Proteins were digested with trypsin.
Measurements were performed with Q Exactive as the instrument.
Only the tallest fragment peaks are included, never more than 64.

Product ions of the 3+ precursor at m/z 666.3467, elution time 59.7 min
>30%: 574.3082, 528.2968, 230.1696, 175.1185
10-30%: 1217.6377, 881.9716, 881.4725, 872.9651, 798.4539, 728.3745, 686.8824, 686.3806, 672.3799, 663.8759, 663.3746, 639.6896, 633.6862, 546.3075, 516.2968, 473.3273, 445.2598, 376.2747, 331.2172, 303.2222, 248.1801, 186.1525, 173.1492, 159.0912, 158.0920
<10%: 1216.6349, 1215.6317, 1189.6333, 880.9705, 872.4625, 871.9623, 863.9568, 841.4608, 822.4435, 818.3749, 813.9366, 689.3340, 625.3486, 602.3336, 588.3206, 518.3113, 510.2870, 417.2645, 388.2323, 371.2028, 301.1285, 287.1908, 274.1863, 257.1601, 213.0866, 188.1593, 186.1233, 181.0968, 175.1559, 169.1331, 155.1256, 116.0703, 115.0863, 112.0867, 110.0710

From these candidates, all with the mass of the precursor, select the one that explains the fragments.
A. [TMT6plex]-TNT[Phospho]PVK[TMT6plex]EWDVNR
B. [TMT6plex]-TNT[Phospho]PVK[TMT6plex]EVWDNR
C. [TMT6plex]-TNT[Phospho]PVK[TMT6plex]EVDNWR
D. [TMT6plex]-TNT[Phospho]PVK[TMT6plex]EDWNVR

[TMT6plex]-TNT[Phospho]PVK[TMT6plex]EDWNVR (D).

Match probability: 0.99
Interpreted peaks: 112.09 [immonium R-NH3], 158.09 [y1-NH3], 159.09 [immonium W], 175.12 [y1], 230.17 [whole tag], 257.16 [y2-NH3], 274.19 [y2], 301.13 [internal WN], 303.22 [a1], 331.22 [b1], 371.20 [y3-NH3], 388.23 [y3], 417.26 [a2], 445.26 [b2], 528.30 [b3-H3PO4], 574.31 [y4], 588.32 [y7++], 602.33 [internal K[TMT6plex]ED], 625.35 [b4-H3PO4], 633.69 [precursor-H3PO4+++], 663.37 [b8-H3PO4++], 663.88 [b8-H3PO4++ isotope], 686.38 [y9++], 686.88 [y9++ isotope], 689.33 [y5], 798.45 [internal PVK[TMT6plex]ED], 818.37 [y6]